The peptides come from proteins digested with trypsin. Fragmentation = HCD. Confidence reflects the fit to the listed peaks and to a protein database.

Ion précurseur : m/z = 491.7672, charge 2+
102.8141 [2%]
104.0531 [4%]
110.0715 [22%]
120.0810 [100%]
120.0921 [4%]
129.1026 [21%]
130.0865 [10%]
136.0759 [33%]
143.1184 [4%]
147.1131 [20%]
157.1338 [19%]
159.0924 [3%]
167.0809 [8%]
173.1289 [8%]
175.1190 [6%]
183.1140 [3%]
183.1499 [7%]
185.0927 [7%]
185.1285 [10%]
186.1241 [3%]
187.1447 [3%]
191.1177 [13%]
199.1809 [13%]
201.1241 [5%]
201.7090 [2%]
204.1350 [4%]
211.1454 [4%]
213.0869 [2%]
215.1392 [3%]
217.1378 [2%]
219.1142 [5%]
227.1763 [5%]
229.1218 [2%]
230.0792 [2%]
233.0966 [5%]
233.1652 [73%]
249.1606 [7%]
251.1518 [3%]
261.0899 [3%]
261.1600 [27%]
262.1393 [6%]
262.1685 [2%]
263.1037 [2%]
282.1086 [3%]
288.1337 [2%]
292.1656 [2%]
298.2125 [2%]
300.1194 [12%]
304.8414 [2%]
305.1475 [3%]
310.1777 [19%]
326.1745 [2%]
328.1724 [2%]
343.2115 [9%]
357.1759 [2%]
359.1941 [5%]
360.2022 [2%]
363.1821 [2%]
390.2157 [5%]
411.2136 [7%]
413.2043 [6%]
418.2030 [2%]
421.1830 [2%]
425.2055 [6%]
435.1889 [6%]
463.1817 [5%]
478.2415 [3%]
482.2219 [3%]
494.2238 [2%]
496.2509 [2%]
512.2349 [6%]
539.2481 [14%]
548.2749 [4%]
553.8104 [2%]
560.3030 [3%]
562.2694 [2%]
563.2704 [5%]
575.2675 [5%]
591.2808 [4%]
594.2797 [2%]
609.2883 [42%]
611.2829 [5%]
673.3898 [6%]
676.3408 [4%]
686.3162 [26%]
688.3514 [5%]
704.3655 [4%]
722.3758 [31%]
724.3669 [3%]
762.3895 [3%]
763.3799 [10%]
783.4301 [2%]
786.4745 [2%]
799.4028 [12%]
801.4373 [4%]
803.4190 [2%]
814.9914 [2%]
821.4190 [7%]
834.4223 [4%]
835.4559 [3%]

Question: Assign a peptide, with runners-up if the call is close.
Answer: FILPSDYK (99%)

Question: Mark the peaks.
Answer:
147.1131  y1 +K
310.1777  y2 +Y
425.2055  y3 +D
512.2349  y4 +S
609.2883  y5 +P
305.1475  y5^2+
722.3758  y6 +L
835.4559  y7 +I
261.1600  b2 +FI
129.1026  y1-18
130.0865  y1-17
292.1656  y2-18
494.2238  y4-18
591.2808  y5-18
704.3655  y6-18
233.1652  a2
167.0809  int(PS-18)
183.1499  int(LP-28)
185.0927  int(PS)
199.1809  int(IL-28)
211.1454  int(LP)
227.1763  int(IL)
282.1086  int(PSD-18)
300.1194  int(PSD)
413.2043  int(LPSD)
463.1817  int(PSDY)
120.0810  immonium F
136.0759  immonium Y
Probable co-eluting peptide: KTSEEILLENIGK, charge 3, m/z 491.95; its peaks: y2 204.1350, y5 560.3030, b5 575.2675, y6 673.3898, b6 688.3514, y7 786.4745, b7 801.4373